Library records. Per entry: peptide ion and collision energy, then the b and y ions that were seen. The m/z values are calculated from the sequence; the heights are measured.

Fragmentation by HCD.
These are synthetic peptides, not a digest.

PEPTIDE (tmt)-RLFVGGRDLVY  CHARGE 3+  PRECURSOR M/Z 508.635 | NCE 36
<pre>
mz 1138.625 intensity 11 <y10>
mz 1025.542 intensity 21 <y9>
mz 878.473 intensity 37 <y8>
mz 779.405 intensity 100 <y7>
mz 722.383 intensity 11 <y6>
mz 671.911 intensity 5 <b10++>
mz 646.424 intensity 5 <b3>
mz 622.377 intensity 26 <b9++>
mz 565.835 intensity 37 <b8++>
mz 430.271 intensity 11 <b6++>
mz 386.271 intensity 5 <b1>
mz 373.250 intensity 5 <b4++>
mz 323.716 intensity 16 <b3++>
mz 281.150 intensity 11 <y2>
mz 250.181 intensity 5 <b2++>
mz 193.639 intensity 32 <b1++>
mz 182.081 intensity 63 <y1>
</pre>

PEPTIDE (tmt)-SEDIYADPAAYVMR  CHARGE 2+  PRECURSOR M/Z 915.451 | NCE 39
<pre>
mz 1384.657 intensity 1 <y12>
mz 1269.630 intensity 6 <y11>
mz 1262.610 intensity 2 <b10>
mz 1191.573 intensity 2 <b9>
mz 1156.546 intensity 3 <y10>
mz 1023.483 intensity 35 <b7>
mz 993.482 intensity 2 <y9>
mz 922.445 intensity 2 <y8>
mz 908.456 intensity 6 <b6>
mz 837.419 intensity 10 <b5>
mz 807.418 intensity 100 <y7>
mz 674.356 intensity 14 <b4>
mz 639.328 intensity 2 <y5>
mz 561.272 intensity 48 <b3>
mz 446.245 intensity 6 <b2>
mz 405.228 intensity 2 <y3>
mz 317.202 intensity 7 <b1>
mz 306.159 intensity 2 <y2>
mz 175.119 intensity 15 <y1>
</pre>

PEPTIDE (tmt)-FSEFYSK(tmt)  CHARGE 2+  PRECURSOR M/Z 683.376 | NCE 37
<pre>
mz 990.477 intensity 36 <b6>
mz 989.514 intensity 70 <y6>
mz 903.445 intensity 45 <b5>
mz 902.482 intensity 23 <y5>
mz 773.440 intensity 54 <y4>
mz 740.382 intensity 74 <b4>
mz 626.371 intensity 59 <y3>
mz 593.313 intensity 100 <b3>
mz 464.271 intensity 36 <b2>
mz 463.308 intensity 74 <y2>
mz 377.239 intensity 60 <b1>
mz 376.276 intensity 51 <y1>
</pre>

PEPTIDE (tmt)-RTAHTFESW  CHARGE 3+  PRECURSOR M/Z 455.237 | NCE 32
<pre>
mz 796.463 intensity 3 <b5>
mz 695.415 intensity 6 <b4>
mz 580.307 intensity 34 <b8++>
mz 536.790 intensity 100 <b7++>
mz 472.269 intensity 39 <b6++>
mz 398.735 intensity 30 <b5++>
mz 386.271 intensity 2 <b1>
mz 348.211 intensity 16 <b4++>
mz 292.129 intensity 19 <y2>
mz 205.097 intensity 35 <y1>
</pre>

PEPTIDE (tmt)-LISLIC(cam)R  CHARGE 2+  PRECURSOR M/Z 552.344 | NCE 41
<pre>
mz 769.539 intensity 33 <b5>
mz 761.434 intensity 55 <y6>
mz 656.454 intensity 98 <b4>
mz 648.350 intensity 42 <y5>
mz 561.318 intensity 10 <y4>
mz 543.370 intensity 100 <b3>
mz 456.338 intensity 37 <b2>
mz 448.234 intensity 12 <y3>
mz 343.254 intensity 71 <b1>
mz 335.150 intensity 16 <y2>
mz 175.119 intensity 78 <y1>
</pre>

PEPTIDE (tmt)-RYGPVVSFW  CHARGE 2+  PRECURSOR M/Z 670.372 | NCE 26
<pre>
mz 1135.646 intensity 30 <b8>
mz 988.578 intensity 37 <b7>
mz 954.472 intensity 5 <y8>
mz 901.546 intensity 33 <b6>
mz 802.477 intensity 13 <b5>
mz 606.356 intensity 4 <b3>
mz 568.327 intensity 100 <b8++>
mz 549.335 intensity 3 <b2>
mz 538.266 intensity 3 <y4>
mz 494.793 intensity 59 <b7++>
mz 451.276 intensity 24 <b6++>
mz 439.198 intensity 5 <y3>
mz 401.742 intensity 10 <b5++>
mz 386.271 intensity 5 <b1>
mz 352.166 intensity 28 <y2>
mz 205.097 intensity 33 <y1>
</pre>

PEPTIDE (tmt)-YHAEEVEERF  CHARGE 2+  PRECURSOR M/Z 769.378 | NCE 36
<pre>
mz 1216.568 intensity 30 <b8>
mz 1145.522 intensity 100 <y9>
mz 1087.526 intensity 57 <b7>
mz 1008.463 intensity 82 <y8>
mz 958.483 intensity 42 <b6>
mz 937.426 intensity 33 <y7>
mz 859.415 intensity 93 <b5>
mz 808.384 intensity 28 <y6>
mz 730.372 intensity 46 <b4>
mz 686.838 intensity 22 <b9++>
mz 679.341 intensity 34 <y5>
mz 601.330 intensity 32 <b3>
mz 580.273 intensity 5 <y4>
mz 573.265 intensity 12 <y9++>
mz 544.267 intensity 10 <b7++>
mz 530.292 intensity 66 <b2>
mz 479.745 intensity 18 <b6++>
mz 451.230 intensity 78 <y3>
mz 430.211 intensity 65 <b5++>
mz 393.234 intensity 83 <b1>
mz 322.187 intensity 40 <y2>
mz 166.086 intensity 9 <y1>
</pre>

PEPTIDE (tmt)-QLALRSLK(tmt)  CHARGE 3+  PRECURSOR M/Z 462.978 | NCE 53
<pre>
mz 655.434 intensity 5 <b4>
mz 576.392 intensity 8 <y3>
mz 542.350 intensity 27 <b3>
mz 515.353 intensity 2 <y7++>
mz 489.360 intensity 7 <y2>
mz 471.313 intensity 45 <b2>
mz 406.271 intensity 2 <b5++>
mz 376.276 intensity 27 <y1>
mz 358.229 intensity 100 <b1>
</pre>

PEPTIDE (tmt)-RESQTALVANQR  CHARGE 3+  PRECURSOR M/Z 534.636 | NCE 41
<pre>
mz 1299.722 intensity 1 <b10>
mz 1216.628 intensity 4 <y11>
mz 1185.679 intensity 1 <b9>
mz 1114.642 intensity 3 <b8>
mz 1087.585 intensity 6 <y10>
mz 1015.573 intensity 18 <b7>
mz 1000.553 intensity 5 <y9>
mz 902.489 intensity 23 <b6>
mz 872.495 intensity 21 <y8>
mz 831.452 intensity 10 <b5>
mz 771.447 intensity 40 <y7>
mz 730.405 intensity 7 <b4>
mz 700.410 intensity 65 <y6>
mz 650.365 intensity 10 <b10++>
mz 602.346 intensity 20 <b3>
mz 593.343 intensity 19 <b9++>
mz 587.326 intensity 100 <y5>
mz 557.825 intensity 42 <b8++>
mz 515.314 intensity 2 <b2>
mz 508.290 intensity 98 <b7++>
mz 488.258 intensity 96 <y4>
mz 451.748 intensity 86 <b6++>
mz 417.220 intensity 21 <y3>
mz 416.230 intensity 46 <b5++>
mz 386.271 intensity 3 <b1>
mz 365.706 intensity 17 <b4++>
mz 350.709 intensity 3 <y6++>
mz 303.178 intensity 11 <y2>
mz 301.677 intensity 12 <b3++>
mz 258.161 intensity 9 <b2++>
mz 193.639 intensity 11 <b1++>
mz 175.119 intensity 51 <y1>
</pre>

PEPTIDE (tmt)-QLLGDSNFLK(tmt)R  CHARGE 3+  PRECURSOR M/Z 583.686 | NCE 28
<pre>
mz 1104.589 intensity 2 <b8>
mz 993.604 intensity 1 <y6>
mz 957.520 intensity 4 <b7>
mz 787.969 intensity 8 <b10++>
mz 756.445 intensity 39 <b5>
mz 696.414 intensity 10 <y10++>
mz 641.418 intensity 2 <b4>
mz 639.872 intensity 5 <y9++>
mz 554.819 intensity 1 <y7++>
mz 497.306 intensity 100 <y6++>
mz 471.313 intensity 8 <b2>
mz 453.790 intensity 1 <y5++>
mz 396.768 intensity 2 <y4++>
mz 358.229 intensity 11 <b1>
mz 323.234 intensity 1 <y3++>
mz 175.119 intensity 9 <y1>
mz 120.081 intensity 4 <immonium F>
</pre>